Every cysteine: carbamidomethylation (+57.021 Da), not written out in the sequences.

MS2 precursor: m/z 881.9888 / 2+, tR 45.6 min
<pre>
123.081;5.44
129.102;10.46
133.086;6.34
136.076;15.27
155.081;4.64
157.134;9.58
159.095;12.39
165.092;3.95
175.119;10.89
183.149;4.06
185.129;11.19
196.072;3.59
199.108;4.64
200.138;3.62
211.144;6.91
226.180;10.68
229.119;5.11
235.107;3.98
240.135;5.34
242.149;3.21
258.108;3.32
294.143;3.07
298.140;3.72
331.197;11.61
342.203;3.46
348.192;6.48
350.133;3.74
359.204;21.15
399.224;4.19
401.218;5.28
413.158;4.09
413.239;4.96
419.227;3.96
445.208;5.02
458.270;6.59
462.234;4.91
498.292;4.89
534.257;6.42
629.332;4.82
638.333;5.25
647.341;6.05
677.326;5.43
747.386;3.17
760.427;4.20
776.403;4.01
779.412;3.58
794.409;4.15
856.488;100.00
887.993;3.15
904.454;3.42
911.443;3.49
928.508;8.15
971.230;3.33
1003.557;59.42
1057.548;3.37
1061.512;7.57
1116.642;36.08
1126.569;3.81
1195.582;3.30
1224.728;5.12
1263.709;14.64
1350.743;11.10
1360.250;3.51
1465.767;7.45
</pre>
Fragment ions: 157.134 is a2 | 175.119 is y1 | 185.129 is b2 | 199.108 is PT internal | 229.119 is LD internal | 235.107 is SF internal | 342.203 is LLD internal | 348.192 is SFL internal | 350.133 is DSF internal | 359.204 is y3 | 399.224 is PTTV internal | 413.239 is b4 | 458.270 is y4 | 498.292 is PTTVV internal | 629.332 is b6-H2O | 647.341 is b6 | 760.427 is b7 | 856.488 is y8 | 1003.557 is y9 | 1116.642 is y10 | 1263.709 is y11 | 1350.743 is y12 | 1465.767 is y13
Candidates, best first:
#1 ALLDSFLFPTTVVPSR (confidence 99%)
Modifications: none | Formula: C83H131N19O23 | Calculated monoisotopic mass: 1761.9665 Da | Mass error: -2.0 ppm | Intensity explained: 61% | Backbone bonds with an ion: 10 of 15 | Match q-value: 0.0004 | Source protein: RNA helicase (LOC112289268, A0A2K1JPZ9)

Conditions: The study examines the role of acylamino acid-releasing enzymes (AARE), proteases acting on oxidized proteins, in plant ageing in the moss Physcomitrella and in Arabidopsis. Proteomics here covers immunoprecipitations of Citrine-tagged PpAARE isoforms from Physcomitrella protonema to identify the tagged protein and its interaction partners, including other AARE isoforms. Sample conditions: organism: Physcomitrella patens. The protein sample was treated with trypsin for digestion. The peptides were measured on Q Exactive.